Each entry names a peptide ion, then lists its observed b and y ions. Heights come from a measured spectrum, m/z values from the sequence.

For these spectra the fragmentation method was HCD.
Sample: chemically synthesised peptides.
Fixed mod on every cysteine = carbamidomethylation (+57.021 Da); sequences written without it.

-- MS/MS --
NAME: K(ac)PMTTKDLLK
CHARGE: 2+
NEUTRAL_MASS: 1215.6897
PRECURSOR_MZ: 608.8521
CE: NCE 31
MZ,rel_int,Annotation
147.113,410,y1
260.197,170,y2
268.166,270,b2
373.281,200,y3
399.206,330,b3
422.715,70,b7^2
475.273,120,y8^2
479.257,130,b8^2
488.308,110,y4
500.254,70,b4
523.799,959,y9^2
535.799,60,b9^2
601.301,20,b5
616.403,100,y5
717.451,180,y6
729.396,80,b6
818.498,460,y7
844.423,180,b7
949.539,549,y8
957.507,220,b8
1046.591,999,y9
1070.591,240,b9

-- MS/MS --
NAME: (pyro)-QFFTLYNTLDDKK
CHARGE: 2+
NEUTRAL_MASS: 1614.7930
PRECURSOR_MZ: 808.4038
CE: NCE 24
MZ,rel_int,Annotation
147.113,110,y1
275.208,260,y2
390.235,150,y3
406.176,180,b3
498.753,30,y8^2
505.262,180,y4
507.224,649,b4
555.295,130,y9^2
605.819,340,y10^2
618.346,90,y5
620.308,300,b5
679.354,200,y11^2
719.393,170,y6
783.371,160,b6
833.436,559,y7
996.500,999,y8
998.462,110,b8
1109.584,300,y9
1111.546,20,b9
1210.631,130,y10

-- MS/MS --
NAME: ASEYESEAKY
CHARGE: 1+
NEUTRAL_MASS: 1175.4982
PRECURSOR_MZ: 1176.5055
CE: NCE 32
MZ,rel_int,Annotation
159.076,150,b2
288.119,999,b3
310.176,669,y2
381.213,410,y3
451.182,380,b4
510.256,190,y4
580.225,430,b5
597.288,519,y5
667.257,240,b6
726.330,200,y6
796.300,160,b7
867.337,140,b8
889.394,230,y7
1018.436,80,y8